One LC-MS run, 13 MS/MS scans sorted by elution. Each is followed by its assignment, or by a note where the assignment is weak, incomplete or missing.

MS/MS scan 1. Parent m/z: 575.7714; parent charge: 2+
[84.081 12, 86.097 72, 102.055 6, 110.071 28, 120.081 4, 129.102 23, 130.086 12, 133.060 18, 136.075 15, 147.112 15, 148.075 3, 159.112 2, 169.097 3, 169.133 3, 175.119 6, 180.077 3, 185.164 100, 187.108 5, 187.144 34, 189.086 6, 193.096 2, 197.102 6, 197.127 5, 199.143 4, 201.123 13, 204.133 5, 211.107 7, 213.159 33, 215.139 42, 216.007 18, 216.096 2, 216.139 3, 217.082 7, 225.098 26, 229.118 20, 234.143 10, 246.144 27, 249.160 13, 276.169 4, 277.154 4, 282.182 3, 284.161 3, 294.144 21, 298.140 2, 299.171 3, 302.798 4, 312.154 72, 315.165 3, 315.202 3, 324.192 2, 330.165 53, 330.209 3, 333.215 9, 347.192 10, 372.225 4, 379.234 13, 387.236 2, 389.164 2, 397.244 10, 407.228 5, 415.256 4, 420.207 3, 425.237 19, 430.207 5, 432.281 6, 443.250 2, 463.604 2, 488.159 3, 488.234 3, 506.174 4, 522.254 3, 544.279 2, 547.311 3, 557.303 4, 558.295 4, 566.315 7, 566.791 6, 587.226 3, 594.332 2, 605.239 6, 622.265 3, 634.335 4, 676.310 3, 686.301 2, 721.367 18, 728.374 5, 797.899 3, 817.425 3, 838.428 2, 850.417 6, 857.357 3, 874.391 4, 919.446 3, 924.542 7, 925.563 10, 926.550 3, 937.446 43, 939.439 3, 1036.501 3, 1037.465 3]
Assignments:
m/z 147.112: y1 +K
m/z 204.133: y2 +G
m/z 420.207: y4 +SE
m/z 622.265: y6 +SD
m/z 874.391: y8 +H[+15.9949]V
m/z 277.154: b2 +LY
m/z 430.207: b3 +H[+15.9949]
m/z 129.102: y1-H2O
m/z 130.086: y1-NH3
m/z 187.108: y2-NH3
m/z 315.165: y3-H2O
m/z 605.239: y6-NH3
m/z 857.357: y8-NH3
m/z 249.160: a2
m/z 84.081: immonium K-NH3
m/z 86.097: immonium L/I
m/z 102.055: immonium E
m/z 110.071: immonium H
m/z 136.075: immonium Y
Peptide candidates:
* LYH[+15.9949]VSDSEGK - 0.75

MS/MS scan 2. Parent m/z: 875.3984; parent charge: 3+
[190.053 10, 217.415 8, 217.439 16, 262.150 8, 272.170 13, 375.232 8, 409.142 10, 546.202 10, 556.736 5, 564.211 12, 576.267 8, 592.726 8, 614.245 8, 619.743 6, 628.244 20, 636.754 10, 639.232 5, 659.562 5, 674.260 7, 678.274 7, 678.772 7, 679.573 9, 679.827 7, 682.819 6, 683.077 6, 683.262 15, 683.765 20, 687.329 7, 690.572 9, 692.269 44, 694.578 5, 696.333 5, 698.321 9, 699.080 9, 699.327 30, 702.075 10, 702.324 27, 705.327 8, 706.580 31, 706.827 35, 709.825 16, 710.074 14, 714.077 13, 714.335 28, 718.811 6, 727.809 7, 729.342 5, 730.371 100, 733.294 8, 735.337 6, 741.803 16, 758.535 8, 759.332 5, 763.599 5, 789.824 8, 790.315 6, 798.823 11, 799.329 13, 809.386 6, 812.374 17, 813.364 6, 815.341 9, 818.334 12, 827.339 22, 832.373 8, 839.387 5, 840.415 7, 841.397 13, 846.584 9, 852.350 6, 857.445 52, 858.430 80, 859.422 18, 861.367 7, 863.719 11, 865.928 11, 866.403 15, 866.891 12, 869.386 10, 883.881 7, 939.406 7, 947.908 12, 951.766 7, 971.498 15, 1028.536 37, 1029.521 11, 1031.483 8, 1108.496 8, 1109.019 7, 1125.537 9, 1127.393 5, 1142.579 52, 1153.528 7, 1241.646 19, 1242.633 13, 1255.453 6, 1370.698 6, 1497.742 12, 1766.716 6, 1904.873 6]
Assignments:
m/z 262.150: y2 +SR
m/z 375.232: y3 +I
m/z 730.371: y6 +PEE
m/z 858.430: y7 +Q
m/z 971.498: y8 +I
m/z 1028.536: y9 +G
m/z 1142.579: y10 +N
m/z 1241.646: y11 +V
m/z 1497.742: y14 +GAQ
m/z 409.142: b3 +[+42.0106]-DNH
m/z 546.202: b4 +H
m/z 674.260: b5 +Q
m/z 564.211: b10(2+)
m/z 592.726: b11(2+) +G
m/z 628.244: b12(2+) +A
m/z 692.269: b13(2+) +Q
m/z 741.803: b14(2+) +V
m/z 798.823: b15(2+) +N
m/z 827.339: b16(2+) +G
m/z 883.881: b17(2+) +I
m/z 947.908: b18(2+) +Q
m/z 840.415: y7-H2O
m/z 841.397: y7-NH3
m/z 1125.537: y10-NH3
m/z 1031.483: y20-NH3(2+)
m/z 683.262: b13-H2O(2+)
m/z 683.765: b13-NH3(2+)
m/z 733.294: b14-NH3(2+)
m/z 789.824: b15-H2O(2+)
m/z 790.315: b15-NH3(2+)
m/z 818.334: b16-H2O(2+)
m/z 939.406: b18-NH3(2+)
m/z 869.386: parent-H2O(3+)
m/z 799.329: b15(2+) 13C
Peptide candidates:
* [+42.0106]-DNHHQGSHGDGAQVNGIQPEEISR - 0.60

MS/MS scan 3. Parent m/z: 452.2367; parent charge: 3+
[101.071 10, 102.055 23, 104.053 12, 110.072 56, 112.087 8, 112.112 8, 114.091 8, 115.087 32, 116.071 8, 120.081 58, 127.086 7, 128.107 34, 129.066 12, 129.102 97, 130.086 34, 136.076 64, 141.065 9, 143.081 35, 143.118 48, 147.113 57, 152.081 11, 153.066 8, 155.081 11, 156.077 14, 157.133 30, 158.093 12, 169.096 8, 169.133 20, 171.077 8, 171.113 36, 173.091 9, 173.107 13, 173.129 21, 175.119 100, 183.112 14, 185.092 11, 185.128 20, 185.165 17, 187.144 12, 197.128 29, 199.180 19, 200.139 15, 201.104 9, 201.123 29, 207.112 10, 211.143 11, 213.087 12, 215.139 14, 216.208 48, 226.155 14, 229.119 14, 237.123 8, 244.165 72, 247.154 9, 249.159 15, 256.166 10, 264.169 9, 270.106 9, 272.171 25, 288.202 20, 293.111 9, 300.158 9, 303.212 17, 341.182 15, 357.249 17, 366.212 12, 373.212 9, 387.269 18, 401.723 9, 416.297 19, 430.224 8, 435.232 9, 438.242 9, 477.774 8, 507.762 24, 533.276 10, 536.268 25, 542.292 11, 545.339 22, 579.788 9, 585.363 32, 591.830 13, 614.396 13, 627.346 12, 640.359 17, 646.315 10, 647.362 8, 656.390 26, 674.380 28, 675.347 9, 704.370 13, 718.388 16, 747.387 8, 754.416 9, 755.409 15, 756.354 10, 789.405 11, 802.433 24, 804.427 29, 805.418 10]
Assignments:
m/z 175.119: y1 +R
m/z 303.212: y2 +K
m/z 416.297: y3 +I
m/z 545.339: y4 +E
m/z 674.380: y5 +E
m/z 373.212: y6(2+) +A
m/z 802.433: y7 +G
m/z 401.723: y7(2+)
m/z 507.762: y9(2+) +PD
m/z 536.268: y10(2+) +G
m/z 579.788: y11(2+) +S
m/z 197.128: b2 +[+26.0157]-LG
m/z 341.182: b4 +SG
m/z 158.093: y1-NH3
m/z 200.139: y3-NH3(2+)
m/z 264.169: y4-H2O(2+)
m/z 112.112: a1
m/z 169.133: a2
m/z 256.166: a3
m/z 270.106: GPD internal
m/z 102.055: immonium E
m/z 112.087: immonium R-NH3
Peptide candidates:
* [+26.0157]-LGSGPDGAEEIKR - 0.85
Bonds covered: 10 of 12

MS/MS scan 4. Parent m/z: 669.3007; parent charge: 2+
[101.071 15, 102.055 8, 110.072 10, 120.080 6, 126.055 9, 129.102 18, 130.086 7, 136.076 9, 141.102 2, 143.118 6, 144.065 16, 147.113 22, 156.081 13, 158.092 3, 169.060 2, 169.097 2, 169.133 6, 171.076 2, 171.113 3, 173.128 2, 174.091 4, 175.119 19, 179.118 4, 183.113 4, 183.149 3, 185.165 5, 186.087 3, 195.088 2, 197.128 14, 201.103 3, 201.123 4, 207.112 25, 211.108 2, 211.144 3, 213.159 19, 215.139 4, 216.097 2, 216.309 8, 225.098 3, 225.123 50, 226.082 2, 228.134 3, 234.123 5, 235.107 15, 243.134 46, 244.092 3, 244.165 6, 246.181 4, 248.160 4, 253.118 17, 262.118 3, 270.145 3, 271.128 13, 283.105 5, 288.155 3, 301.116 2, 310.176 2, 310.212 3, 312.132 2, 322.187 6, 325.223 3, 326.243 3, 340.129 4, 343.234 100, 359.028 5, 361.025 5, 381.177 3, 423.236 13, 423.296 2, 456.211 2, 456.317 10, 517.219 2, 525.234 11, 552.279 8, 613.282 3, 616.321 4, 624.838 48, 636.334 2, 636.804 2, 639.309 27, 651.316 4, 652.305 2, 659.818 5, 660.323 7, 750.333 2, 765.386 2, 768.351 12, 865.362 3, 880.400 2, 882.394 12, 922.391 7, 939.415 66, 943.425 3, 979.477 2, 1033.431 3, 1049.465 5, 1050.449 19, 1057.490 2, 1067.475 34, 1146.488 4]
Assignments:
m/z 175.119: y1 +R
m/z 322.187: y2 +F
m/z 423.236: y3 +T
m/z 552.279: y4 +E
m/z 639.309: y5 +S
m/z 768.351: y6 +E
m/z 882.394: y7 +N
m/z 939.415: y8 +G
m/z 1067.475: y9 +Q
m/z 271.128: b2 +[+42.0106]-EV
m/z 456.211: b4 +QG
m/z 158.092: y1-NH3
m/z 865.362: y7-NH3
m/z 922.391: y8-NH3
m/z 1049.465: y9-H2O
m/z 1050.449: y9-NH3
m/z 525.234: y9-H2O(2+)
m/z 253.118: b2-H2O
m/z 381.177: b3-H2O
m/z 144.065: a1
m/z 243.134: a2
m/z 283.105: GNE-H2O internal
m/z 301.116: GNE internal
m/z 101.071: immonium Q
m/z 102.055: immonium E
m/z 120.080: immonium F
Peptide candidates:
* [+42.0106]-EVQGNESETFR - 0.65

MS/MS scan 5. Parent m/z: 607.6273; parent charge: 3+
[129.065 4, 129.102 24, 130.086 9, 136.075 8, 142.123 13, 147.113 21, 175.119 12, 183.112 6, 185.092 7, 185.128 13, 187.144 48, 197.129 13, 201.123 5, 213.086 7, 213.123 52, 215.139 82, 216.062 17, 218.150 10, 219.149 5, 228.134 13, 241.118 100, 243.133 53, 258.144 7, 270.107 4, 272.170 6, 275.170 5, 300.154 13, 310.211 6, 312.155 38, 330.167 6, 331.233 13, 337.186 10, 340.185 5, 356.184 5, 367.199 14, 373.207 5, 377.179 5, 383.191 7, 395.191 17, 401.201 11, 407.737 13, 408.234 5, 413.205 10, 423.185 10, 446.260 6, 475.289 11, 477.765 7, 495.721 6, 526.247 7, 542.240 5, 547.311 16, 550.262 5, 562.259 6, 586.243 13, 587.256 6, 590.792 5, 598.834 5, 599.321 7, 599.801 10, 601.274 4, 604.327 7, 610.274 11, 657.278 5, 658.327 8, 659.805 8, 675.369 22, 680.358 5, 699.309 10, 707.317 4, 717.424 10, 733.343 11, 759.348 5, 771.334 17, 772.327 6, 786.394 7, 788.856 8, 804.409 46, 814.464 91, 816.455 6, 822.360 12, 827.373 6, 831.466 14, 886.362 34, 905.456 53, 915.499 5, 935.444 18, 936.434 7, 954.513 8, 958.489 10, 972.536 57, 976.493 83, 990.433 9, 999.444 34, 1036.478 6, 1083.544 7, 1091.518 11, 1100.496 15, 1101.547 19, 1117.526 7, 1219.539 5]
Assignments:
m/z 175.119: y1 +R
m/z 562.259: y5
m/z 699.309: y6 +H
m/z 827.373: y7 +Q
m/z 990.433: y8 +Y
m/z 495.721: y8(2+)
m/z 1219.539: y10 +TQ
m/z 610.274: y10(2+)
m/z 659.805: y11(2+) +V
m/z 733.343: y12(2+) +F
m/z 129.065: b2 +GA
m/z 228.134: b3 +V
m/z 1100.496: y9-H2O
m/z 601.274: y10-H2O(2+)
m/z 788.856: y13-NH3(2+)
m/z 976.493: b9-H2O
m/z 136.075: immonium Y
Peptide candidates:
* GAVQFVTQYQHS[+27.9949]SGQR - 0.20
* GAVQFVTQYQHSS[+27.9949]GQR - 0.20

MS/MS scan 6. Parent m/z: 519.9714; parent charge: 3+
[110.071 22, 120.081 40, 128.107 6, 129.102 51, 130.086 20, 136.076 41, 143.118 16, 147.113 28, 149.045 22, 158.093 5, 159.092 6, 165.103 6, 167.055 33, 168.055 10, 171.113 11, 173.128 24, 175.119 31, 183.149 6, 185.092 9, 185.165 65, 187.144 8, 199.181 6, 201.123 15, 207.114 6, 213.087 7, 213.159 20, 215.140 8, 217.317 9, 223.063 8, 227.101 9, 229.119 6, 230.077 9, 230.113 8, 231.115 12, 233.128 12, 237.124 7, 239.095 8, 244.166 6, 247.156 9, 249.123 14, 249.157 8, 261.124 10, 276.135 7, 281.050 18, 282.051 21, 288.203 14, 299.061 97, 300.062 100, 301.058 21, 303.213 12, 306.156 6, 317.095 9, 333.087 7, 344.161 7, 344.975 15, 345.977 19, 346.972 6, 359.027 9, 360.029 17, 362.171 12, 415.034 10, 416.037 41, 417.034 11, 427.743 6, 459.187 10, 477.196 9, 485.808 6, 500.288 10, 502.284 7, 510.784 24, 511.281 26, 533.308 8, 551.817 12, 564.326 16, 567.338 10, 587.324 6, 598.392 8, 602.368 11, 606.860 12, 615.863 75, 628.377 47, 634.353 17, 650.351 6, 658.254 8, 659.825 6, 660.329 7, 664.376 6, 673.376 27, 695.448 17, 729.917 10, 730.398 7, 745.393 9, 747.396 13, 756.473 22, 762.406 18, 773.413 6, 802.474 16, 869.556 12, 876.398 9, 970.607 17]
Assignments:
m/z 147.113: y1 +K
m/z 303.213: y2 +R
m/z 628.377: y5 +PLD
m/z 756.473: y6 +K
m/z 869.556: y7 +I
m/z 970.607: y8 +T
m/z 485.808: y8(2+)
m/z 615.863: y10(2+) +P[+15.9949]F
m/z 673.376: y11(2+) +D
m/z 729.917: y12(2+) +L
m/z 213.159: b2 +VL
m/z 129.102: y1-H2O
m/z 130.086: y1-NH3
m/z 606.860: y10-H2O(2+)
m/z 664.376: y11-H2O(2+)
m/z 185.165: a2
m/z 344.161: P[+15.9949]FT-H2O internal
m/z 362.171: P[+15.9949]FT internal
m/z 477.196: DP[+15.9949]FT internal
m/z 120.081: immonium F
Peptide candidates:
* VLDP[+15.9949]FTIKPLDRK - 0.60

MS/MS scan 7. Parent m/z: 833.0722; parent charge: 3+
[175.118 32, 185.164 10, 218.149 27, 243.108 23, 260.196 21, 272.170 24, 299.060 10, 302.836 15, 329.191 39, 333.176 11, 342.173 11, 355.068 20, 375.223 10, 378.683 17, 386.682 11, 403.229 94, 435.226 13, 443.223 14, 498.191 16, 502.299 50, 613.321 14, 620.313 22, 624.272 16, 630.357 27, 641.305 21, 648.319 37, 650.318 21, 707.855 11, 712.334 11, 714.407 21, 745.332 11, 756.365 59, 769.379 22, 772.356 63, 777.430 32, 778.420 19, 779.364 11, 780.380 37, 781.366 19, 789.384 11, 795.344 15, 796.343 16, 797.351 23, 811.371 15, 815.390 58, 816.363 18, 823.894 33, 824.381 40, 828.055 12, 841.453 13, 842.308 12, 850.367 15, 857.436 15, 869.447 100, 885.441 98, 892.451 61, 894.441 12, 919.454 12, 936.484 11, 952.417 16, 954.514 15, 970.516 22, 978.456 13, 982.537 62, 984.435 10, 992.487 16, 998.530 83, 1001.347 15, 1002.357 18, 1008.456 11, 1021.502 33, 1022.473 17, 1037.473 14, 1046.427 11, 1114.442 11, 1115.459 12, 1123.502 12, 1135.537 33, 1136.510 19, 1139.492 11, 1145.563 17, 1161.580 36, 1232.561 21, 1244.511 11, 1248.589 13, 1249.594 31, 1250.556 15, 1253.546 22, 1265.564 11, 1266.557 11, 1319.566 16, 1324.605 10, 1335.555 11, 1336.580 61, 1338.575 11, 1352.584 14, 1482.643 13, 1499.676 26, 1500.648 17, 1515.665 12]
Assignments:
m/z 218.149: y2 +AK
m/z 403.229: y4 +GQ
m/z 502.299: y5 +V
m/z 630.357: y6 +Q
m/z 777.430: y7 +F
m/z 892.451: y8 +D
m/z 1021.502: y9 +E
m/z 1135.537: y10 +N
m/z 1249.594: y11 +N
m/z 1499.676: y13 +YS
m/z 772.356: b7
m/z 386.682: b7(2+)
m/z 885.441: b8 +I
m/z 443.223: b8(2+)
m/z 998.530: b9 +I
m/z 1161.580: b10 +Y
m/z 1232.561: y11-NH3
m/z 1482.643: y13-NH3
Peptide candidates:
* TSRP[+15.9949]ENAIIYSNNEDFQVGQAK - 0.65

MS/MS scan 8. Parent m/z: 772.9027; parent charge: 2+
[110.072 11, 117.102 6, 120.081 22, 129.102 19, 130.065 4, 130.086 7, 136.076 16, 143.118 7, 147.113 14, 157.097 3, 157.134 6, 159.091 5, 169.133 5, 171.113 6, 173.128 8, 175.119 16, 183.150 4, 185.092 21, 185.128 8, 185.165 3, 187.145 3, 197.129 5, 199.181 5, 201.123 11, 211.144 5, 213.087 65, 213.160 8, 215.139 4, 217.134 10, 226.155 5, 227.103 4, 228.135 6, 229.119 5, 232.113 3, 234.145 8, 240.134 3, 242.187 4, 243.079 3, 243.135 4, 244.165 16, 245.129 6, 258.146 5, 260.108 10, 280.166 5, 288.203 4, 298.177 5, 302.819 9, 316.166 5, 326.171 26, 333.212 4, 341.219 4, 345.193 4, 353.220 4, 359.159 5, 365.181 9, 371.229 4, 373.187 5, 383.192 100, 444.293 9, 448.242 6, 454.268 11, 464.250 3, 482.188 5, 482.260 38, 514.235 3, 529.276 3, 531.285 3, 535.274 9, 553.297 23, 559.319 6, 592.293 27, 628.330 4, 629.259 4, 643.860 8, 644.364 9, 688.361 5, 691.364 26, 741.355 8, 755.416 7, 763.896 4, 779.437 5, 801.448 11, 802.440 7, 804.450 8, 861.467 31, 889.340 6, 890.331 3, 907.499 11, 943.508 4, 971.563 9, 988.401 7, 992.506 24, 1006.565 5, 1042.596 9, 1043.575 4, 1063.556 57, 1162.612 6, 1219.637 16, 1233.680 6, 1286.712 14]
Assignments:
m/z 147.113: y1 +K
m/z 234.145: y2 +S
m/z 333.212: y3 +V
m/z 448.242: y4 +D
m/z 535.274: y5 +S
m/z 592.293: y6 +G
m/z 691.364: y7 +V
m/z 804.450: y8 +I
m/z 861.467: y9 +G
m/z 992.506: y10 +M
m/z 1063.556: y11 +A
m/z 1162.612: y12 +V
m/z 1219.637: y13 +G
m/z 213.087: b2 +[+26.0157]-AD
m/z 326.171: b3 +I
m/z 383.192: b4 +G
m/z 482.260: b5 +V
m/z 553.297: b6 +A
m/z 741.355: b8 +MG
m/z 129.102: y1-H2O
m/z 130.086: y1-NH3
m/z 365.181: b4-H2O
m/z 464.250: b5-H2O
m/z 185.092: a2
m/z 298.177: a3
m/z 454.268: a5
m/z 763.896: parent-H2O(2+)
m/z 143.118: IG-CO internal
m/z 157.097: GV internal
m/z 171.113: IG internal
m/z 185.165: IV-CO internal
m/z 201.123: DI-CO internal
m/z 213.160: IV internal
m/z 228.135: GVA internal
m/z 229.119: DI internal
m/z 260.108: AMG internal
m/z 341.219: IGVA internal
m/z 373.187: AMGI internal
Peptide candidates:
* [+26.0157]-ADIGVAMGIVGSDVSK - 0.90
Bonds covered: 14 of 15

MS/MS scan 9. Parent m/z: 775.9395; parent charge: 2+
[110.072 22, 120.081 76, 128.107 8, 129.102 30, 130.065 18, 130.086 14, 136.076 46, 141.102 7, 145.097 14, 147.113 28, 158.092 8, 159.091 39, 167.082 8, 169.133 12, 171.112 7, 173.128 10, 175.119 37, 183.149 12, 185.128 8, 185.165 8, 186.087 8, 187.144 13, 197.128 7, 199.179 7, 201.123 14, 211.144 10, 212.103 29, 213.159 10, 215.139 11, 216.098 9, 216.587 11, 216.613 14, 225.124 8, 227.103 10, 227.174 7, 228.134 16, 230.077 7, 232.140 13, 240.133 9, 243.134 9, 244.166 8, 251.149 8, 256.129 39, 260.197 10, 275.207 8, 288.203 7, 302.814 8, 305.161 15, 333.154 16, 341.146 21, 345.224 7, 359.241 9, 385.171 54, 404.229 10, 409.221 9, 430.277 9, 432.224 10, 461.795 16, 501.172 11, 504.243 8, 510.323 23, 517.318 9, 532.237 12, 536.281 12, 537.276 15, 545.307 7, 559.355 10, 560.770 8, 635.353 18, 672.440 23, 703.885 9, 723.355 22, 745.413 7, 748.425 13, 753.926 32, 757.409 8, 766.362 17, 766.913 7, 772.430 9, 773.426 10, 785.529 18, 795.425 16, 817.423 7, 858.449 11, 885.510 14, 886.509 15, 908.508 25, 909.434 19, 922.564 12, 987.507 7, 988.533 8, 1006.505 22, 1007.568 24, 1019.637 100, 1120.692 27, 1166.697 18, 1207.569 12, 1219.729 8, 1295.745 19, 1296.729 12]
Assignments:
m/z 175.119: y1 +R
m/z 232.140: y2 +G
m/z 345.224: y3 +I
m/z 559.355: y5 +TL
m/z 672.440: y6 +L
m/z 785.529: y7 +I
m/z 461.795: y8(2+) +H
m/z 1019.637: y9 +P
m/z 510.323: y9(2+)
m/z 1166.697: y10 +F
m/z 1295.745: y11 +E
m/z 256.129: b2 +[+26.0157]-TQ
m/z 385.171: b3 +E
m/z 532.237: b4 +F
m/z 158.092: y1-NH3
m/z 228.134: a2
m/z 504.243: a4
m/z 110.072: immonium H
m/z 120.081: immonium F
Peptide candidates:
* [+26.0157]-TQEFPHILTLIGR - 0.90
Bonds covered: 10 of 12

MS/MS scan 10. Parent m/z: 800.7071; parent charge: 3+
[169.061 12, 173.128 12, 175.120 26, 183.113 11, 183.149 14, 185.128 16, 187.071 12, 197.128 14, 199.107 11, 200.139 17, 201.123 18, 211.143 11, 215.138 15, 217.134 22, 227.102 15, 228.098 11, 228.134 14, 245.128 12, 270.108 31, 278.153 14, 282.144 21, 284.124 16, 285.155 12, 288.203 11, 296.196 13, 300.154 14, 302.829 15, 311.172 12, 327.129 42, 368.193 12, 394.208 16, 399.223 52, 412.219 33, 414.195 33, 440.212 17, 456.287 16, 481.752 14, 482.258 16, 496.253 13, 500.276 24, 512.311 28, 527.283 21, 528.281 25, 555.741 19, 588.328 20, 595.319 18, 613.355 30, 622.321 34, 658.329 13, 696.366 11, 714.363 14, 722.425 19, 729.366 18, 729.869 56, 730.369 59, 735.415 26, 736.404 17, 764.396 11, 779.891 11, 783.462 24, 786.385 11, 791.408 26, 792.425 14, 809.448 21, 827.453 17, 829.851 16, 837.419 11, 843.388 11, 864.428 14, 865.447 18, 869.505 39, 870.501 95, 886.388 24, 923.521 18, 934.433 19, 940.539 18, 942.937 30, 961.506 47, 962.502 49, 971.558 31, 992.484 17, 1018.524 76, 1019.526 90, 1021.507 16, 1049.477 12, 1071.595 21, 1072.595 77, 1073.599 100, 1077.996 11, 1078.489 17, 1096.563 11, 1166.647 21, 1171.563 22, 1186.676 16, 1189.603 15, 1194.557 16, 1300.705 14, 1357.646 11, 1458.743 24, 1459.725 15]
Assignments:
m/z 588.328: y6
m/z 829.851: y16(2+)
m/z 886.388: y17(2+) +L
m/z 942.937: y18(2+) +L
m/z 992.484: y19(2+) +V
m/z 1049.477: y20(2+) +N
m/z 1077.996: y21(2+) +G
m/z 962.502: y10-H2O
m/z 481.752: y10-H2O(2+)
m/z 934.433: y18-NH3(2+)
m/z 228.098: b3-H2O
m/z 482.258: y10-H2O(2+) 13C
m/z 1078.489: y21(2+) 13C
Peptide candidates:
* SSAGNVLLGSADFYSSFAPGSVTK + a calcium ion in place of two protons (+37.947 Da) (site open) - 0.40

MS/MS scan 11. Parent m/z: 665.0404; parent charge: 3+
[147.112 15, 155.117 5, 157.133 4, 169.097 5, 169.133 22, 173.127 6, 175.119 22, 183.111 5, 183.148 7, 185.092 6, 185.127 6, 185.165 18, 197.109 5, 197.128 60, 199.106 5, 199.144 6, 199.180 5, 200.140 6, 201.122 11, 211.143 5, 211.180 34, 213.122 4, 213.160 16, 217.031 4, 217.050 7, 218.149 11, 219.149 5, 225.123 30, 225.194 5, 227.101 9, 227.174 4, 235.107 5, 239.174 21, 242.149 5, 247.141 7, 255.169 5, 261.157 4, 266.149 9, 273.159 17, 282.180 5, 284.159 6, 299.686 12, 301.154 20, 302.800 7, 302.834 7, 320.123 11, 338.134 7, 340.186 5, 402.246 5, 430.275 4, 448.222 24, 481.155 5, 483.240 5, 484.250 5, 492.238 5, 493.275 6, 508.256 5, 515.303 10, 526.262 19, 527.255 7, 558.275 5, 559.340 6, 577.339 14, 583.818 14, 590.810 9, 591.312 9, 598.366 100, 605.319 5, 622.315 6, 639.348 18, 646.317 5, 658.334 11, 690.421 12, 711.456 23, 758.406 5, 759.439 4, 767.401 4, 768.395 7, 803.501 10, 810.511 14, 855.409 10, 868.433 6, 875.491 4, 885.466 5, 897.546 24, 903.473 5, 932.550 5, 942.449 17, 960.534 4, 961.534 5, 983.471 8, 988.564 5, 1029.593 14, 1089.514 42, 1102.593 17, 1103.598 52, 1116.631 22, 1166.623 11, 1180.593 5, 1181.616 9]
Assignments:
m/z 175.119: y1 +R
m/z 402.246: y3 +IN
m/z 598.366: y5 +PV
m/z 299.686: y5(2+)
m/z 711.456: y6 +I
m/z 810.511: y7 +V
m/z 897.546: y8 +S
m/z 284.159: b2 +[+42.0106]-LQ
m/z 526.262: b4 +NQ
m/z 639.348: b5 +L
m/z 767.401: b6 +Q
m/z 983.471: b8 +TD
m/z 266.149: b2-H2O
m/z 508.256: b4-H2O
m/z 622.315: b5-NH3
m/z 484.250: QNQL internal
Peptide candidates:
* [+42.0106]-LQNQLQTDLSVIPVINR - 0.55

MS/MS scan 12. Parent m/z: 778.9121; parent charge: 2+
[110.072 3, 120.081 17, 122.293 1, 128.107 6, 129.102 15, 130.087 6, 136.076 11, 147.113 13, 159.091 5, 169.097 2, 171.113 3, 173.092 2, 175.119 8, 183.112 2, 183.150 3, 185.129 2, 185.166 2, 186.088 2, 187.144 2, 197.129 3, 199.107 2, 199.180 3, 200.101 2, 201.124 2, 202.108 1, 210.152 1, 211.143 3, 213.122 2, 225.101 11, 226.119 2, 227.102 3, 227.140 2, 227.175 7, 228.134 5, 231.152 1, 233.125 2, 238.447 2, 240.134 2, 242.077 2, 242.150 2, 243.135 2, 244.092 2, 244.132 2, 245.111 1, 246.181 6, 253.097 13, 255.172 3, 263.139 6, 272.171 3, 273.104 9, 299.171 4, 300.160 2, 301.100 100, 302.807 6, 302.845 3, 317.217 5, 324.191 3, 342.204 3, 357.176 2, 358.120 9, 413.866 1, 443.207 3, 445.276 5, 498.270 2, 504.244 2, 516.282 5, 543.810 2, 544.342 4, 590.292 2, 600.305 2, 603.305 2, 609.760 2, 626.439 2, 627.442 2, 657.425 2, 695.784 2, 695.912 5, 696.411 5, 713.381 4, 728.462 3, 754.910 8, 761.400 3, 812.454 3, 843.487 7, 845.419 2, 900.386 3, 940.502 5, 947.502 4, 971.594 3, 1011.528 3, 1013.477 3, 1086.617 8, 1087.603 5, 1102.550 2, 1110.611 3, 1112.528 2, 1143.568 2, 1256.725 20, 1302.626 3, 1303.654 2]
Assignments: no assignments
Peptide candidates: unknown

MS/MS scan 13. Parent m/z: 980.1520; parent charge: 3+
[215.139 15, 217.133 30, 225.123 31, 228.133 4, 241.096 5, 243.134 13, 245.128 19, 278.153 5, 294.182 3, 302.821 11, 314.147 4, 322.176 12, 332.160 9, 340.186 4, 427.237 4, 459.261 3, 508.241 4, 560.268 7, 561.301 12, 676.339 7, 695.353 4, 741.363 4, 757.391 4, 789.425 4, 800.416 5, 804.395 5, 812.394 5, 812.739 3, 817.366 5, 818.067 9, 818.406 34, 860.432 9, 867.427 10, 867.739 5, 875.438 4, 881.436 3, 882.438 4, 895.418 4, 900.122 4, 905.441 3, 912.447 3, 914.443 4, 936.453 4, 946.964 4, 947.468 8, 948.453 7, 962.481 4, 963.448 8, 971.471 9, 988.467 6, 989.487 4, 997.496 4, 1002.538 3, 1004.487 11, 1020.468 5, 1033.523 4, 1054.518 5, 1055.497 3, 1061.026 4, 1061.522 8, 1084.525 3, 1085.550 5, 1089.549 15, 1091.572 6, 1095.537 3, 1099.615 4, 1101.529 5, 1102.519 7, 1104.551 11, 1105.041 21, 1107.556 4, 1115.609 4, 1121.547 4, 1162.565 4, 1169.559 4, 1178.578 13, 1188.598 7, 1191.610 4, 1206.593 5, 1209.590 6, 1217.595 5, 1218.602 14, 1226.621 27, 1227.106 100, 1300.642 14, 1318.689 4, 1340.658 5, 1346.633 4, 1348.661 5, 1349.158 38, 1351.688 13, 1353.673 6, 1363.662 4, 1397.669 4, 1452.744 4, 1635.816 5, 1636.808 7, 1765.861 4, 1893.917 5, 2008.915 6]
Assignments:
m/z 561.301: y4
m/z 676.339: y5 +D
m/z 789.425: y6 +L
m/z 860.432: y7 +A
m/z 1089.549: y9 +TQ
m/z 1188.598: y10 +V
m/z 1351.688: y11 +Y
m/z 1635.816: y14 +GNI
m/z 946.964: y16(2+) +QE
m/z 1004.487: y17(2+) +D
m/z 1061.026: y18(2+) +I
m/z 1104.551: y19(2+) +S
m/z 1226.621: y21(2+) +PF
m/z 1348.661: y23(2+) +PF
m/z 243.134: b2 +[+42.0106]-LS
m/z 340.186: b3 +P
m/z 818.406: b7
m/z 971.471: y8-NH3
m/z 1095.537: y19-H2O(2+)
m/z 1169.559: y20-NH3(2+)
m/z 1217.595: y21-H2O(2+)
m/z 225.123: b2-H2O
m/z 322.176: b3-H2O
m/z 215.139: a2
m/z 314.147: SPF-H2O internal
m/z 332.160: SPF internal
m/z 560.268: PFSID internal
m/z 947.468: y16(2+) 13C
m/z 1061.522: y18(2+) 13C
m/z 1636.808: y14 13C
Peptide candidates:
* [+42.0106]-LSPFPFSIDQEGNIYVTQALDREEK - 0.85
Bonds covered: 15 of 24

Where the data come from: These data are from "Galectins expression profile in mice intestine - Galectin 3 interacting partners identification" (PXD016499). The sample analysed here came from Mus musculus. Sample conditions: strain: C57BL/6; material: jejunum enterocytes. Cleavage enzyme: trypsin. Fragmented using HCD.